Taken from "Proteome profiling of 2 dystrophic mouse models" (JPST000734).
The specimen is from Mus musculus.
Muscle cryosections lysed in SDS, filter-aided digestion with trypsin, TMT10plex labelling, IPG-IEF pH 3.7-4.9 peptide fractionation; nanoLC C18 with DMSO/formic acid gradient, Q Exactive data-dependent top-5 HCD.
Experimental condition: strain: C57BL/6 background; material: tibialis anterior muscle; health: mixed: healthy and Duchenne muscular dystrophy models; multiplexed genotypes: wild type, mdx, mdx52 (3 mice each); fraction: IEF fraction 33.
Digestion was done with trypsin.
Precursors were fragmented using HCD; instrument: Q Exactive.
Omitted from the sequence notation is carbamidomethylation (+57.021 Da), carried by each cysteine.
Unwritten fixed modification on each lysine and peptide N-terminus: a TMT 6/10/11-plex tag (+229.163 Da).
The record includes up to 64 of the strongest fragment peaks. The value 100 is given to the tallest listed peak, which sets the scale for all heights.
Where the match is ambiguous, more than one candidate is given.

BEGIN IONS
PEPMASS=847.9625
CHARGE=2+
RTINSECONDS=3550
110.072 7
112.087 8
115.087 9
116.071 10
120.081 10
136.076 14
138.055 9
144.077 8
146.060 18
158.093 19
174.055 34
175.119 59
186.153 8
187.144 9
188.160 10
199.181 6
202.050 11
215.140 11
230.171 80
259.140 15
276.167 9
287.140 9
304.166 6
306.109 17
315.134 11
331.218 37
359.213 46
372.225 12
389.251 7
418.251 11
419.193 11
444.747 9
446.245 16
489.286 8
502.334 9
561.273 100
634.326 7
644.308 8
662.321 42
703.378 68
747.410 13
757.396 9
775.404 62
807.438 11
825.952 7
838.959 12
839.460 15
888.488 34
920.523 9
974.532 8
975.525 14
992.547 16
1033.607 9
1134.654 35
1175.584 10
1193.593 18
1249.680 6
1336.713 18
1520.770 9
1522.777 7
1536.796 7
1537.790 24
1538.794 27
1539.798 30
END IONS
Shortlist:
1) ESDTLLSW[+31.9898]ILTR (90%)
Molecular formula: C72[13C]4H124N17[15N]O25
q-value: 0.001
Organism: Mus musculus
Precursor neutral mass: 1693.910 Da
Residues whose order the peaks leave open: none
Marked peaks:
  112.09 immonium R-NH3
  158.09 y1-NH3
  175.12 y1
  187.14 int. TL-CO
  215.14 int. TL
  230.17 tag ion
  259.14 y2-NH3
  276.17 y2
  306.11 int. SW[+31.9898]
  331.22 a1
  359.21 b1
  372.23 y3-NH3
  389.25 y3
  418.25 a2
  419.19 int. LSW[+31.9898]
  446.25 b2
  502.33 y4
  561.27 b3
  634.33 a4
  644.31 b4-H2O
  662.32 b4
  703.38 y5-NH3
  747.41 a5
  757.40 b5-H2O
  775.40 b5
  807.44 y6
  838.96 parent-H2O²⁺
  839.46 parent-H2O²⁺ M+1
  888.49 b6
  920.52 y7
  975.53 b7
  1033.61 y8
  1134.65 y9
  1175.58 b8-H2O
  1193.59 b8
  1249.68 y10
  1336.71 y11